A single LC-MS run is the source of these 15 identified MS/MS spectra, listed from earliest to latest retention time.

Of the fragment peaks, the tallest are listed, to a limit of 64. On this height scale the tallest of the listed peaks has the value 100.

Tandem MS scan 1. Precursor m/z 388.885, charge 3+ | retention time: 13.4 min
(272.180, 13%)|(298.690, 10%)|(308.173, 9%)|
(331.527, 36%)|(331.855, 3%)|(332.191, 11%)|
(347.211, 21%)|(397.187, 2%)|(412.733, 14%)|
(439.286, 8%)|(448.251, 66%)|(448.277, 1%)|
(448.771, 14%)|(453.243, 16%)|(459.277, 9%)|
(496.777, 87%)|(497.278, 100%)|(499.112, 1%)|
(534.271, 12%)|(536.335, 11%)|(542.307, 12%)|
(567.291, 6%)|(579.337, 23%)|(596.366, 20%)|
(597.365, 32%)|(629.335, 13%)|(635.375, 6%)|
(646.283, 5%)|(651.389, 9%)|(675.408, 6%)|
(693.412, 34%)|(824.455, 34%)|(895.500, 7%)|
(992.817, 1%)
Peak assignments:
m/z 298.690: y5++
m/z 347.211: y6++
m/z 412.733: y7++
m/z 448.251: y8++
m/z 496.777: y9++
m/z 497.278: y9++ iso1
m/z 579.337: y5-NH3+
m/z 596.366: y5+
m/z 693.412: y6+
m/z 824.455: y7+
m/z 895.500: y8+
Call: ATPAMPPARPR - high
Molecular formula: C50H85N17O13S; Calculated monoisotopic mass: 1163.6233 Da; Explained intensity: 64%; Protein: Uncharacterized protein (CHLRE_02g077200v5, A0A2K3E093)

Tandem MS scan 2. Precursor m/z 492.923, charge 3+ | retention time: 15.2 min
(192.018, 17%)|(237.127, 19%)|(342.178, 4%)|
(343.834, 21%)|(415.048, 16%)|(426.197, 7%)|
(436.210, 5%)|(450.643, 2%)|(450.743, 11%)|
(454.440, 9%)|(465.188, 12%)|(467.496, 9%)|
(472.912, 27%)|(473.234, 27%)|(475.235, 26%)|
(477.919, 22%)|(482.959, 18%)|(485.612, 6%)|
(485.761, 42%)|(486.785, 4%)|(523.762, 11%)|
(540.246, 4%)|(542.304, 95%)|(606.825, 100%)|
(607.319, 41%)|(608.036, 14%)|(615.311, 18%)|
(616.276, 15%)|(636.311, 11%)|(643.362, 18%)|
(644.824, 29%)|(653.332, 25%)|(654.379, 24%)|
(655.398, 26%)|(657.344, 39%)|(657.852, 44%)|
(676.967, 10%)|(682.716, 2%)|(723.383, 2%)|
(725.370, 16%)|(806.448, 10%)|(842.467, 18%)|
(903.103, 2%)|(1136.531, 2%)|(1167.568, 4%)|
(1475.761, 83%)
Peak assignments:
m/z 237.127: a2+
m/z 485.761: y9++
m/z 542.304: y10++
m/z 606.825: y11++
m/z 657.344: y12++
Call: YTELAGEHKGIMK - fairly high
Molecular formula: C65H105N17O20S; Calculated monoisotopic mass: 1475.7442 Da; Explained intensity: 30%; Protein: Uncharacterized protein (CHLRE_12g516450v5, A8JHY4)

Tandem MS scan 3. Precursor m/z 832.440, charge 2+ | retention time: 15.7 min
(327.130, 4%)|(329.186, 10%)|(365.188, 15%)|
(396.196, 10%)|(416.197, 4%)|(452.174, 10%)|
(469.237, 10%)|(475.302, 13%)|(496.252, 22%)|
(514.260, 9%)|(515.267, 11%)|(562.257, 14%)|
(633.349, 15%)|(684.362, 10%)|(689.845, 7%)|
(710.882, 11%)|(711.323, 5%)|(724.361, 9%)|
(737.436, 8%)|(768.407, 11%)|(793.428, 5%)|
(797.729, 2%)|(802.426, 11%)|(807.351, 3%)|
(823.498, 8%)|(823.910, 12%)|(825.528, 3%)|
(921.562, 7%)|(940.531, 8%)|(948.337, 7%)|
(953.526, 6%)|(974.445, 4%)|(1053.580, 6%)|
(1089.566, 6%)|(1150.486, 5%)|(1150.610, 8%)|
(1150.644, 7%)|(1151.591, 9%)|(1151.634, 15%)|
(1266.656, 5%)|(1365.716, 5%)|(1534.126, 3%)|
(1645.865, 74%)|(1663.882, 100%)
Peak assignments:
m/z 475.302: y4+
m/z 496.252: b5-H2O+
m/z 514.260: b5+
m/z 737.436: y6+
m/z 768.407: y14++
m/z 1053.580: y9+
m/z 1150.610: y10+
m/z 1365.716: y12+
m/z 1663.882: precursor+
Call: QAVTNPTNTVYATKR - fairly high
Molecular formula: C71H118N22O24; Calculated monoisotopic mass: 1662.8689 Da; Explained intensity: 35%; Protein: Uncharacterized protein (CHLRE_09g393200v5, A0A2K3DDD4)

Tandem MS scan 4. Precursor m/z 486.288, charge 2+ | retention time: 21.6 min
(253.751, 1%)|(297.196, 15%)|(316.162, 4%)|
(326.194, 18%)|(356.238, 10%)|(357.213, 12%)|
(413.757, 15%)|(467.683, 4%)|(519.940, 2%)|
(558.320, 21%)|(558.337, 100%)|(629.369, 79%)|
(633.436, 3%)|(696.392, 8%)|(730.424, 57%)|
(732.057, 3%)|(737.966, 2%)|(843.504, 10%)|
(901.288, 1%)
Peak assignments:
m/z 357.213: internal-LTAA
m/z 558.337: y6+
m/z 629.369: y7+
m/z 730.424: y8+
m/z 843.504: y9+
Call: AGLTAAAAVAR - fairly high
Molecular formula: C41H74N14O13; Calculated monoisotopic mass: 970.5560 Da; Explained intensity: 70%; Protein: Flagellar associated protein (CHLRE_14g614850v5, A0A2K3CXH6)

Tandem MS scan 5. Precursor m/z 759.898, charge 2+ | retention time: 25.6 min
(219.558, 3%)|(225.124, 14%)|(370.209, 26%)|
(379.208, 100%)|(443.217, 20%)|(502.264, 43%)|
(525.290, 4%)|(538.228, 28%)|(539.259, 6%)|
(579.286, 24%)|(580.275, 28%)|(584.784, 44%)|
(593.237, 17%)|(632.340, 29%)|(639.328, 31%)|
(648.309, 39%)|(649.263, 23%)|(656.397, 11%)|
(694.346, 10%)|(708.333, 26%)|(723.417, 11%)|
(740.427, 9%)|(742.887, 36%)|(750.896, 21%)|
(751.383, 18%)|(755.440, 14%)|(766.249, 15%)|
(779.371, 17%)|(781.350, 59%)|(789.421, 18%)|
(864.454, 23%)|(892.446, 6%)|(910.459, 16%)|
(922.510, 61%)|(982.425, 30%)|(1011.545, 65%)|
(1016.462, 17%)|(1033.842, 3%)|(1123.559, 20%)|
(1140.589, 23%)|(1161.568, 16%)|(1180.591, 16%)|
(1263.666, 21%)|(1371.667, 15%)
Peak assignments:
m/z 225.124: b2-NH3+
m/z 370.209: y3+
m/z 379.208: b3+
m/z 579.286: b5+
m/z 639.328: y11++
m/z 694.346: y12-H2O++
m/z 708.333: b6+
m/z 740.427: y6+
m/z 750.896: precursor-H2O++
m/z 751.383: precursor-NH3++
m/z 779.371: b7+
m/z 864.454: a8+
m/z 892.446: b8+
m/z 922.510: y8-H2O+
m/z 1011.545: y9+
m/z 1123.559: y10-NH3+
m/z 1140.589: y10+
Call: LQHEAEALEKLTH - high
Molecular formula: C66H107N19O22; Calculated monoisotopic mass: 1517.7838 Da; Explained intensity: 46%; Protein: Uncharacterized protein (CHLRE_06g293850v5, A8JFK6)

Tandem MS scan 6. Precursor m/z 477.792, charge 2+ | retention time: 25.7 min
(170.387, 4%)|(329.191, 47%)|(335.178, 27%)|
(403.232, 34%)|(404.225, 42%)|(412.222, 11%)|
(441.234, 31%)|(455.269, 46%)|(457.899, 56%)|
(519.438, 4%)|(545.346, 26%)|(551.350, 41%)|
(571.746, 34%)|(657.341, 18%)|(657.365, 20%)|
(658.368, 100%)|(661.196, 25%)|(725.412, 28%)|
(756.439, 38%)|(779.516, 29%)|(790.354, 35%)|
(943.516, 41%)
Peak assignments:
m/z 329.191: y7++
m/z 404.225: y4+
m/z 412.222: internal-PGVTG
m/z 551.350: b6+
m/z 657.365: y7+
m/z 756.439: y8+
Call: VVVPGVTGAR - fairly high
Molecular formula: C42H75N13O12; Calculated monoisotopic mass: 953.5658 Da; Explained intensity: 27%; Protein: Sulfite oxidase (CHLRE_04g217929v5, A8JEP4)

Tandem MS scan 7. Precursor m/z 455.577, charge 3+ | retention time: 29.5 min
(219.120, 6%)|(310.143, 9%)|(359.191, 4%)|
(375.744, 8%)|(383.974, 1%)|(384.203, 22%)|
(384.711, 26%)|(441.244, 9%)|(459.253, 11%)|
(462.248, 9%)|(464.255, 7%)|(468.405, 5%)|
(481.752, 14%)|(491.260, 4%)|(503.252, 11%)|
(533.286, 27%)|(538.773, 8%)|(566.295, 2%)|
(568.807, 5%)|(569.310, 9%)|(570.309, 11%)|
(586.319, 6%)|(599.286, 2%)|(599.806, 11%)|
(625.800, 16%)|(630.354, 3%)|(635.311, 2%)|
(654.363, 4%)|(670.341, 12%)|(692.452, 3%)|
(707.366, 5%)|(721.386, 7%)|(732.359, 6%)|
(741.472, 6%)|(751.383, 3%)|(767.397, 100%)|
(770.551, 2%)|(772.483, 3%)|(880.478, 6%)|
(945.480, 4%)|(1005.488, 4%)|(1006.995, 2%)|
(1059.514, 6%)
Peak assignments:
m/z 384.203: y6++
m/z 462.248: internal-NLPH
m/z 533.286: y4+
m/z 568.807: y10++
m/z 670.341: y5+
m/z 767.397: y6+
m/z 880.478: y7+
Call: EVAANLPHVMQR - fairly high
Molecular formula: C58H97N19O17S; Calculated monoisotopic mass: 1363.7031 Da; Explained intensity: 43%; Protein: NADH:ubiquinone oxidoreductase 20,9 kD-like subunit (CHLRE_06g267200v5, Q6UP28)

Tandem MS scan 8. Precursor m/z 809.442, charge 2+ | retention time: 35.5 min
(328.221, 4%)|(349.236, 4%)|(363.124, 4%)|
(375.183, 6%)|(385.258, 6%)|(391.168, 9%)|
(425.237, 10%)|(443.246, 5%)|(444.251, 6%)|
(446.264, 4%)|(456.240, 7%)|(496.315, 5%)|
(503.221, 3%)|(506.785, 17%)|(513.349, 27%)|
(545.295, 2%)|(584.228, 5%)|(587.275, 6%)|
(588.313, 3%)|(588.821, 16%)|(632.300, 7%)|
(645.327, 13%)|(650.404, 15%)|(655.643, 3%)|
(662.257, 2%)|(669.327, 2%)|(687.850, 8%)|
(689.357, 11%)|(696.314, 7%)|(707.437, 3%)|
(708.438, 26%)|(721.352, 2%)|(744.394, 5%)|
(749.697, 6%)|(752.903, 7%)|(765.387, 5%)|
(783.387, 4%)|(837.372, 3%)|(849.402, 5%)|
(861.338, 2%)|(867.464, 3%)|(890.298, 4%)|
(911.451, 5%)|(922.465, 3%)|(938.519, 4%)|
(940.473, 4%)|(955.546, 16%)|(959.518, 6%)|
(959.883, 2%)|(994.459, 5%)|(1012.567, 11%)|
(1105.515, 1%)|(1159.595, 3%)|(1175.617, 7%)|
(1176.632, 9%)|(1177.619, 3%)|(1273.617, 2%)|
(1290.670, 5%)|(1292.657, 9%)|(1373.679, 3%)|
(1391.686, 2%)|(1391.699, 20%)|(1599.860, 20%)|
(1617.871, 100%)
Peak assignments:
m/z 328.221: b3+
m/z 425.237: b4-H2O+
m/z 443.246: b4+
m/z 496.315: y4-NH3+
m/z 506.785: y9++
m/z 513.349: y4+
m/z 588.313: y10++
m/z 645.327: b6-H2O+
m/z 650.404: y5+
m/z 687.850: y12-NH3++
m/z 707.437: y6+
m/z 744.394: y13-NH3++
m/z 752.903: y13++
m/z 911.451: b8+
m/z 938.519: y8-NH3+
m/z 955.546: y8+
m/z 1012.567: y9+
m/z 1105.515: b10+
m/z 1175.617: y10+
m/z 1273.617: y11-NH3+
m/z 1290.670: y11+
m/z 1373.679: y12-H2O+
m/z 1391.699: y12+
m/z 1617.871: precursor+
Call: ILTDYGFTGHPLRK - high
Molecular formula: C75H116N20O20; Calculated monoisotopic mass: 1616.8675 Da; Explained intensity: 56%

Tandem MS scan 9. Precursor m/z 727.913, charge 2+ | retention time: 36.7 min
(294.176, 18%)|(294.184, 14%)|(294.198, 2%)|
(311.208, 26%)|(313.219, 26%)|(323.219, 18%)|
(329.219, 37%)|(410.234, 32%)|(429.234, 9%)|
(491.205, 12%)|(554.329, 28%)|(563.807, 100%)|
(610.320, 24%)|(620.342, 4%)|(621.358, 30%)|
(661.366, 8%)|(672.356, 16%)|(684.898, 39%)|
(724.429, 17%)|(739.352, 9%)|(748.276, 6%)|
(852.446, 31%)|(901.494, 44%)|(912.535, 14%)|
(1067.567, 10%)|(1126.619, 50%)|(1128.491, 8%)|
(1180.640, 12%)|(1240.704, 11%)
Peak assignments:
m/z 311.208: b3-H2O+
m/z 329.219: b3+
m/z 554.329: b5+
m/z 563.807: y10++
m/z 610.320: internal-PQAVVD
m/z 620.342: y11++
m/z 724.429: b7+
m/z 901.494: y8+
m/z 1067.567: b10+
m/z 1126.619: y10+
m/z 1180.640: b11+
Call: SKLPQAVVDEIQK - high
Molecular formula: C64H111N17O21; Calculated monoisotopic mass: 1453.8140 Da; Explained intensity: 54%; Protein: Uncharacterized protein (CHLRE_09g393200v5, A0A2K3DDD4)

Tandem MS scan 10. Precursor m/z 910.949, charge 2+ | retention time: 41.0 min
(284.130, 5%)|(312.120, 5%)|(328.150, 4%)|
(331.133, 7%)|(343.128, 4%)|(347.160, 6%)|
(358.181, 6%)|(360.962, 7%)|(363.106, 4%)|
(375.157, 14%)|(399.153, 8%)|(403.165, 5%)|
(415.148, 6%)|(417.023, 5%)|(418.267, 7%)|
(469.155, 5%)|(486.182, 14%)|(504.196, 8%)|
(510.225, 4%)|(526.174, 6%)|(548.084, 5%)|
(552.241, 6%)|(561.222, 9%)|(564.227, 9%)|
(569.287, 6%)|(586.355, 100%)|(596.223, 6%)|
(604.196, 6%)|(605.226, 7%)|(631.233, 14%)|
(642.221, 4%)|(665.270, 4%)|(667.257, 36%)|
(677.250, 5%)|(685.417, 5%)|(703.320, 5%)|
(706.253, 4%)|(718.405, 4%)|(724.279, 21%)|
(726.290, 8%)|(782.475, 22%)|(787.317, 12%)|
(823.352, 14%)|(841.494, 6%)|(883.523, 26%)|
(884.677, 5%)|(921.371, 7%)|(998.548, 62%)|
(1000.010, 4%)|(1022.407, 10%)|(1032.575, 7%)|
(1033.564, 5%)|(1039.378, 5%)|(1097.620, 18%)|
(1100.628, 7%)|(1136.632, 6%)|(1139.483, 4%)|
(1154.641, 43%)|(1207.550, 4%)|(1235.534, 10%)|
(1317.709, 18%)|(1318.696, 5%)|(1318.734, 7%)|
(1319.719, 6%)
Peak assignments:
m/z 375.157: b4+
m/z 418.267: y4+
m/z 486.182: b5-H2O+
m/z 504.196: b5+
m/z 586.355: y6+
m/z 667.257: b6+
m/z 685.417: y7+
m/z 724.279: b7+
m/z 782.475: y8+
m/z 823.352: b8+
m/z 883.523: y9+
m/z 998.548: y10+
m/z 1097.620: y11+
m/z 1136.632: y12-H2O+
m/z 1154.641: y12+
m/z 1207.550: a12+
m/z 1235.534: b12+
m/z 1317.709: y13+
Call: SSEAEYGVDTPVPASALK - high
Molecular formula: C79H125N19O30; Calculated monoisotopic mass: 1819.8840 Da; Explained intensity: 60%; Protein: Mitochondrial NADH:ubiquinone oxidoreductase 23 kDa subunit (CHLRE_14g617826v5, Q6QAY4)

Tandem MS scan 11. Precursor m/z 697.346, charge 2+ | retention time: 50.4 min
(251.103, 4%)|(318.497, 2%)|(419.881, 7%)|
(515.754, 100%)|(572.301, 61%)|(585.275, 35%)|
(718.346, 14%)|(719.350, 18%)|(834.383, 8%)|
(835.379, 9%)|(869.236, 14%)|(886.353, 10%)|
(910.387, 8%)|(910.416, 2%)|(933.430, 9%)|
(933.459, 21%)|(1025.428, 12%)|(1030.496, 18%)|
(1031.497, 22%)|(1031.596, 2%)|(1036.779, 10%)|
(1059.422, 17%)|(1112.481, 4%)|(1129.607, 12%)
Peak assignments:
m/z 251.103: b2+
m/z 515.754: y9++
m/z 572.301: y10++
m/z 585.275: internal-PVDLC(cam)
m/z 719.350: y6+
m/z 834.383: y7+
m/z 835.379: y7+ iso1
m/z 933.459: y8+
m/z 1030.496: y9+
m/z 1031.497: y9+ iso1
Call: SYLPVDLC(cam)AEAR - fairly high
Molecular formula: C60H96N16O20S; Calculated monoisotopic mass: 1392.6708 Da; Explained intensity: 70%; Protein: Phytoene synthase (CHLRE_03g194300v5, A0A2K3DYK3)

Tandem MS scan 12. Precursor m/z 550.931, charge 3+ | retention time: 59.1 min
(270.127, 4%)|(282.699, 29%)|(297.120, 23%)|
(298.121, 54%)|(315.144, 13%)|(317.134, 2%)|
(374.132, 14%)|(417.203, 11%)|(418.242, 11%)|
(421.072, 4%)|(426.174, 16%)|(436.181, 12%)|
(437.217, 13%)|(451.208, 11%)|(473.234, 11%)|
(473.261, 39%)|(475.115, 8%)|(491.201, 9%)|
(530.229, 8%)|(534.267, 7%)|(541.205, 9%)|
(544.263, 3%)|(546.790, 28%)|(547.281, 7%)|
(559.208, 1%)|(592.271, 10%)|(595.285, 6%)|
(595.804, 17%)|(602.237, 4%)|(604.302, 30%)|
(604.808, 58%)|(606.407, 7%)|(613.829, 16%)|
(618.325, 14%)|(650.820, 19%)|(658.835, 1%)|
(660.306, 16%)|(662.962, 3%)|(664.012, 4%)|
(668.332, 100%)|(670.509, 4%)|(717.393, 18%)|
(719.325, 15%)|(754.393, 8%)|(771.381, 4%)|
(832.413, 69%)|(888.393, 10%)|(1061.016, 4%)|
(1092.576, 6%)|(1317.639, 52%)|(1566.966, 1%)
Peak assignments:
m/z 298.121: b2-H2O+
m/z 315.144: internal-WQ
m/z 418.242: y3+
m/z 426.174: b3-H2O+
m/z 473.261: y8++
m/z 541.205: b4-H2O+
m/z 546.790: y9++
m/z 547.281: y4+
m/z 559.208: b4+
m/z 595.285: y10-H2O++
m/z 604.302: y10++
m/z 618.325: y5+
m/z 668.332: y11++
m/z 717.393: y6+
m/z 832.413: y7+
m/z 1092.576: y9+
m/z 1317.639: y11-H2O+
Call: EWQDFLDVAEKDR - high
Molecular formula: C73H107N19O25; Calculated monoisotopic mass: 1649.7686 Da; Explained intensity: 56%; Protein: Mitochondrial NADH:ubiquinone oxidoreductase 16 kDa subunit (CHLRE_08g378050v5, Q6QAY0)

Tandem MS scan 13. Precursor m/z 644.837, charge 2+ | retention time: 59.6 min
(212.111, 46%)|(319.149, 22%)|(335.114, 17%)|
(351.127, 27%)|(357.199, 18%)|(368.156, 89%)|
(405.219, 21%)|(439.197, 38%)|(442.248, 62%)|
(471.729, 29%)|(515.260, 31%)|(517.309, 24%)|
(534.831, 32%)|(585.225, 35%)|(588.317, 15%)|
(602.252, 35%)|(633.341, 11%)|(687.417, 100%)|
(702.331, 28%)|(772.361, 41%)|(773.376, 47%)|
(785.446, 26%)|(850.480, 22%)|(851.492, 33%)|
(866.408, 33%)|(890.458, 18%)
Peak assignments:
m/z 351.127: b3-NH3+
m/z 368.156: b3+
m/z 439.197: b4+
m/z 517.309: y4+
m/z 585.225: b5-NH3+
m/z 602.252: b5+
m/z 687.417: y6+
m/z 772.361: b7+
m/z 850.480: y7+
Call: (pyro)-QQQAYAVWLAK - fairly high
Molecular formula: C61H89N15O16; Calculated monoisotopic mass: 1287.6612 Da; Explained intensity: 46%; Protein: Eukaryotic translation initiation factor 3 subunit H (CHLRE_16g676314v5, A8JBC8)

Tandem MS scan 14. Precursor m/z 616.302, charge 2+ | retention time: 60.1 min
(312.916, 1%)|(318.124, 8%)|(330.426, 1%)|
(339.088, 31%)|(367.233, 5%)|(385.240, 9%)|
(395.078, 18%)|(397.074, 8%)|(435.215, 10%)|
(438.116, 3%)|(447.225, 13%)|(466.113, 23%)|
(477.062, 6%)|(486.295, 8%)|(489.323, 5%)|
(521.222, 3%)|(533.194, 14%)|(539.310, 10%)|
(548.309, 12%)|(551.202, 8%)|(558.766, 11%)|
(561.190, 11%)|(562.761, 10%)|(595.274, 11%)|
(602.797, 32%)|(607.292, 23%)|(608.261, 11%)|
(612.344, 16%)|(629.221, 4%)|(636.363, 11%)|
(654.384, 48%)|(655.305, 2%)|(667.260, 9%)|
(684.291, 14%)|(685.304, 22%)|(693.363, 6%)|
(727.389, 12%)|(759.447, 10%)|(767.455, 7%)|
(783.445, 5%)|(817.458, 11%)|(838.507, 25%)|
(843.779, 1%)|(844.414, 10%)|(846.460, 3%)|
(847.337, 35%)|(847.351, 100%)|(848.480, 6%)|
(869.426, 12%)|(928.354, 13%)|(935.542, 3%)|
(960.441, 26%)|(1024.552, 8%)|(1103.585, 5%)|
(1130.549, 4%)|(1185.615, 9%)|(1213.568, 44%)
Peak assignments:
m/z 318.124: y2-NH3+
m/z 367.233: b4-H2O+
m/z 385.240: b4+
m/z 521.222: y3+
m/z 548.309: b5+
m/z 607.292: precursor-H2O++
m/z 667.260: y4-NH3+
m/z 684.291: y4+
m/z 693.363: b6-H2O+
m/z 847.351: y5+
m/z 960.441: y6+
m/z 1130.549: y8+
Call: TGLLYYWC(cam)R - high
Molecular formula: C58H82N14O14S; Calculated monoisotopic mass: 1230.5856 Da; Explained intensity: 28%; Protein: WW domain-containing protein (CHLRE_09g408700v5, A0A2K3DFH5)

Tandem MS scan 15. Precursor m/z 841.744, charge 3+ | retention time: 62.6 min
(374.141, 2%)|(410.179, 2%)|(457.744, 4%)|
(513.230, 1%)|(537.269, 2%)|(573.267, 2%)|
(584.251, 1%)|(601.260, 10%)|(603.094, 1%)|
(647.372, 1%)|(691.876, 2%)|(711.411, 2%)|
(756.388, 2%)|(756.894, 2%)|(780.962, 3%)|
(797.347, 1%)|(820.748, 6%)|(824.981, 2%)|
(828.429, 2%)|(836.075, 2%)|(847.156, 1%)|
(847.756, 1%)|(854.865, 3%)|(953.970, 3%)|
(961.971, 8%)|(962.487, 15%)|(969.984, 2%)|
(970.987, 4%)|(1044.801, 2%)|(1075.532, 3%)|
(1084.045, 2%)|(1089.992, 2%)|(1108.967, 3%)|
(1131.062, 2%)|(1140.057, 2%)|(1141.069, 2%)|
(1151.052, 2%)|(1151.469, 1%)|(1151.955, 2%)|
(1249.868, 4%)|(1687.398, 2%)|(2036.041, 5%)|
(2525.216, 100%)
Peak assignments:
m/z 374.141: b3+
m/z 573.267: a5+
m/z 601.260: b5+
m/z 691.876: y11++
m/z 756.388: y12++
m/z 756.894: y12++ iso1
m/z 836.075: precursor-NH3+++
m/z 961.971: y16++
m/z 1075.532: y18++
m/z 1131.062: y19-H2O++
m/z 1140.057: y19++
m/z 2036.041: y17+
Call: M(ox)PENLPDAQEPLWDRAPLMQR - fairly high
Molecular formula: C109H171N31O34S2; Calculated monoisotopic mass: 2522.2046 Da; Explained intensity: 19%; Protein: NADH dehydrogenase [ubiquinone] 1 alpha subcomplex assembly factor 3 (CHLRE_12g496800v5, A0A2K3D3H9)

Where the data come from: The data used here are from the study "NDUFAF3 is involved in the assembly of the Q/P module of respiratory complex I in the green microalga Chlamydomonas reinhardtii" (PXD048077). The material is from Chlamydomonas reinhardtii. Experimental condition: material: purified mitochondria; extract: immunoprecipitation eluate. The digest was prepared with trypsin. Instrument of acquisition: Q Exactive.